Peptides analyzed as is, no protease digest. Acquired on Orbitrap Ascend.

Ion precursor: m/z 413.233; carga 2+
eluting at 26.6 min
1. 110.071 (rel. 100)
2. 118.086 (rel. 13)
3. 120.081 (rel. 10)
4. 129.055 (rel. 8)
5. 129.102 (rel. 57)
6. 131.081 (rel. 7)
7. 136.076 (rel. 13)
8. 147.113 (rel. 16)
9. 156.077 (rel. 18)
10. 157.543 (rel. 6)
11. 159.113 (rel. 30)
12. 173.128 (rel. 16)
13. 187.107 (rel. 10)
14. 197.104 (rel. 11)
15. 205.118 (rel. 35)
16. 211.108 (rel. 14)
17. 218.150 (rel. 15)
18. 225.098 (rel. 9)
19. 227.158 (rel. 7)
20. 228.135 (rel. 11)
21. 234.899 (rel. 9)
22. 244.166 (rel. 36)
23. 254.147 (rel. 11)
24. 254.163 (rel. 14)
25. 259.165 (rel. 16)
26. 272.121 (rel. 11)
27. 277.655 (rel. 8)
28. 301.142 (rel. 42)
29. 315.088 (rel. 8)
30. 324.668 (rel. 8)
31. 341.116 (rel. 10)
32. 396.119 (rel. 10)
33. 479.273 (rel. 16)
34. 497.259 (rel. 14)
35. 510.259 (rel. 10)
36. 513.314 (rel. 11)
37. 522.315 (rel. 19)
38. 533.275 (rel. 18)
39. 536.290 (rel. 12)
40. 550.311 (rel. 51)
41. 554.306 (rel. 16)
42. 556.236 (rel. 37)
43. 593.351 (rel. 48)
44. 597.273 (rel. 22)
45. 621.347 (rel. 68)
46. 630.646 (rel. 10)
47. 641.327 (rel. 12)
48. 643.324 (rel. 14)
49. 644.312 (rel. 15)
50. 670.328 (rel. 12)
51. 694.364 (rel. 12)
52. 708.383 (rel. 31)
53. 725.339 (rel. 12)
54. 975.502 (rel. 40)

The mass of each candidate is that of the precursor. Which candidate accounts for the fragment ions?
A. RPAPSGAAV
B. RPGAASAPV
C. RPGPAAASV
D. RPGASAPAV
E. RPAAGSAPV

Final answer: C, RPGPAAASV. b and y ions that find a matching peak: 3 for A, 3 for B, 7 for C, 3 for D and 3 for E.

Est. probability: 0.99
Fragment matches: 118.086 y1 +V, 205.118 y2 +S, 254.163 b2 +RP, 479.273 b5 +GPA, 550.311 b6 +A, 621.347 b7 +A, 708.383 b8 +S, 187.107 y2-H2O, 522.315 a6, 593.351 a7